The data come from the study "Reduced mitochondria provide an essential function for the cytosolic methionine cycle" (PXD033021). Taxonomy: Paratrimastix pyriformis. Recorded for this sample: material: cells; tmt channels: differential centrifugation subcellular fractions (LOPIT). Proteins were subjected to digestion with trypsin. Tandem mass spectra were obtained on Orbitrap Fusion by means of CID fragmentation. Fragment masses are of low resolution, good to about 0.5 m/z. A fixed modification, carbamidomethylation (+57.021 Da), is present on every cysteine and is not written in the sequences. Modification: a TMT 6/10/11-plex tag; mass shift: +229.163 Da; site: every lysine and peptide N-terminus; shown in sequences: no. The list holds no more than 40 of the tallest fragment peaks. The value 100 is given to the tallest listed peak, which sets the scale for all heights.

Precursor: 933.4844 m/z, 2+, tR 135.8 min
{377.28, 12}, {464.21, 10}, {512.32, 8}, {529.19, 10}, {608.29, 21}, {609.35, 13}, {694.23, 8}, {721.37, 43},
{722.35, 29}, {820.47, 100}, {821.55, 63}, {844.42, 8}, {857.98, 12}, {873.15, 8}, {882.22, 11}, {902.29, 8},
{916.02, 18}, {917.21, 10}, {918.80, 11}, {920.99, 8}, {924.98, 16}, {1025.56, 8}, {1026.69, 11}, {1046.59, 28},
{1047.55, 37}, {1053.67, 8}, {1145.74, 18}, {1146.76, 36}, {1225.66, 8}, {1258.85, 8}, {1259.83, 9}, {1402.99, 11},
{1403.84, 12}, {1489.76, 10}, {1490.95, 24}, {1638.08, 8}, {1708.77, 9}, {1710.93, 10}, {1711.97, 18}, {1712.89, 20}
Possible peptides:
* FSGSIVLPFCPCPR | good
Modifications: only the fixed ones
Monoisotopic mass: 1864.9531 Da
Matched intensity: 49%
Bonds covered: 6 of 13
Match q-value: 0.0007
Protein: 60S ribosomal protein L10a (PAPYR_5675, A0ABQ8UKK6)
Neutral mass: 1864.954 Da
Order not fixed by the main ion series: G3-S4, L7-C10, P11-R14
Assignments: b1 at 377.28; b2 at 464.21; y4-NH3 at 512.32; y4 at 529.19; b4 at 608.29; b5 at 721.37; b6 at 820.47; b6 13C at 821.55; y8 at 1046.59; y9 at 1145.74; y10 at 1258.85; y12 at 1402.99; y12 13C at 1403.84; y13 at 1489.76